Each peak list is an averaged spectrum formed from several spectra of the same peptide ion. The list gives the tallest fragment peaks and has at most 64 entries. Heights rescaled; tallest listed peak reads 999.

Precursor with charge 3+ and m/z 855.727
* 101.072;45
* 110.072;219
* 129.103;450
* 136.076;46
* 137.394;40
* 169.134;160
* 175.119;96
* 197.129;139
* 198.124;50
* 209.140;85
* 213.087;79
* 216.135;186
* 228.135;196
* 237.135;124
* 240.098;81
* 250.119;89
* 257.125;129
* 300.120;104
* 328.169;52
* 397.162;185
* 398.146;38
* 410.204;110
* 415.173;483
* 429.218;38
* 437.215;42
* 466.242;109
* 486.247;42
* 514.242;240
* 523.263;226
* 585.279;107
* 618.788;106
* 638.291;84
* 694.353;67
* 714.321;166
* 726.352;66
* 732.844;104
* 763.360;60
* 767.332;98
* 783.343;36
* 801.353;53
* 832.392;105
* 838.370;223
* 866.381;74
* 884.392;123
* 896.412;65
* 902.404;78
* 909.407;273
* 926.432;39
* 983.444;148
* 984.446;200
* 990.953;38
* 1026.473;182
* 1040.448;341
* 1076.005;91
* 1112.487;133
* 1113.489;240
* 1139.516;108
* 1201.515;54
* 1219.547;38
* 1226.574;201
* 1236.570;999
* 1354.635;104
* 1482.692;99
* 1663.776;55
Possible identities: {"NYHVAESTPDSKPVMAAEDYANR": "99%"}
Modifications: none | Molecular formula: C109H165N31O39S | Theoretical neutral mass: 2564.1602 Da | Backbone bonds with an ion: 18 of 22
Peak identities:
* 101.072;45 [unknown]
* 110.072;219 [imm(H)]
* 129.103;450 [unknown]
* 136.076;46 [imm(Y)]
* 137.394;40 [unknown]
* 169.134;160 [int. PV-CO]
* 175.119;96 [y1+]
* 197.129;139 [int. PV]
* 198.124;50 [int. SK-H2O]
* 209.140;85 [int. HV-CO]
* 213.087;79 [int. PD]
* 216.135;186 [int. SK]
* 228.135;196 [unknown]
* 237.135;124 [int. HV]
* 240.098;81 [unknown]
* 250.119;89 [a2+]
* 257.125;129 [unknown]
* 300.120;104 [int. PDS]
* 328.169;52 [int. PVM]
* 397.162;185 [b3-H2O+]
* 398.146;38 [b3-NH3+]
* 410.204;110 [unknown]
* 415.173;483 [b3+]
* 429.218;38 [unknown]
* 437.215;42 [int. HVAE]
* 466.242;109 [unknown]
* 486.247;42 [a4+]
* 514.242;240 [b4+]
* 523.263;226 [y4+]
* 585.279;107 [b5+]
* 618.788;106 [y11++]
* 638.291;84 [y5+]
* 694.353;67 [unknown]
* 714.321;166 [b6+]
* 726.352;66 [y13++]
* 732.844;104 [unknown]
* 763.360;60 [y21+++]
* 767.332;98 [y6+]
* 783.343;36 [b7-H2O+]
* 801.353;53 [b7+]
* 832.392;105 [y15++]
* 838.370;223 [y7+]
* 866.381;74 [unknown]
* 884.392;123 [b8-H2O+]
* 896.412;65 [unknown]
* 902.404;78 [b8+]
* 909.407;273 [y8+]
* 926.432;39 [y17++]
* 983.444;148 [unknown]
* 984.446;200 [unknown]
* 990.953;38 [y18++]
* 1026.473;182 [y19++]
* 1040.448;341 [y9+]
* 1076.005;91 [y20++]
* 1112.487;133 [unknown]
* 1113.489;240 [unknown]
* 1139.516;108 [y10+]
* 1201.515;54 [b11+]
* 1219.547;38 [y11-NH3+]
* 1226.574;201 [unknown]
* 1236.570;999 [y11+]
* 1354.635;104 [unknown]
* 1482.692;99 [unknown]
* 1663.776;55 [y15+]

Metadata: The sample analysed here came from Escherichia coli. The fragments were produced by HCD.